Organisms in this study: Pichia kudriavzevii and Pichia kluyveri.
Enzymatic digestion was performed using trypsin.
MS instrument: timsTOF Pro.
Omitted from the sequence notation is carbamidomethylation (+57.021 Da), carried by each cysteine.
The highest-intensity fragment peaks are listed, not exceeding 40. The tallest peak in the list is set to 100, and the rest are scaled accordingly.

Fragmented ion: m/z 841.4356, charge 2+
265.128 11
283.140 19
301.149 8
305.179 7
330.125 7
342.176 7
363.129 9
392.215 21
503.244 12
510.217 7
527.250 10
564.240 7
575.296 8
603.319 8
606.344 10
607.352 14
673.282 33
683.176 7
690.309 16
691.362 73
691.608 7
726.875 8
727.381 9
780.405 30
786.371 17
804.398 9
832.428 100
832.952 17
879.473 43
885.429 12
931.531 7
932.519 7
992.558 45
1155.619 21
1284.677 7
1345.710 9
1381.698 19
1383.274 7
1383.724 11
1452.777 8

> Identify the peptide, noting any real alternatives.
  QTAPEYIVSSTISASK 0.99

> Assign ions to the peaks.
  283.140 b3-H2O
  301.149 b3
  305.179 y3
  392.215 y4
  510.217 b5-NH3
  527.250 b5
  606.344 y6
  673.282 b6-NH3
  690.309 b6
  691.362 y13^2
  726.875 y14^2
  727.381 y14^2 iso1
  780.405 y8
  786.371 b7-NH3
  832.428 prec-H2O^2
  879.473 y9
  885.429 b8-NH3
  992.558 y10
  1155.619 y11
  1284.677 y12
  1381.698 y13
  1452.777 y14

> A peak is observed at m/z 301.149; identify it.
For m/z 301.149, the assignment is b3: the first 3 residues (QTA), charge 1+.

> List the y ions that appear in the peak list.
y3, y4, y6, y8, y9, y10, y11, y12, y13 and y14.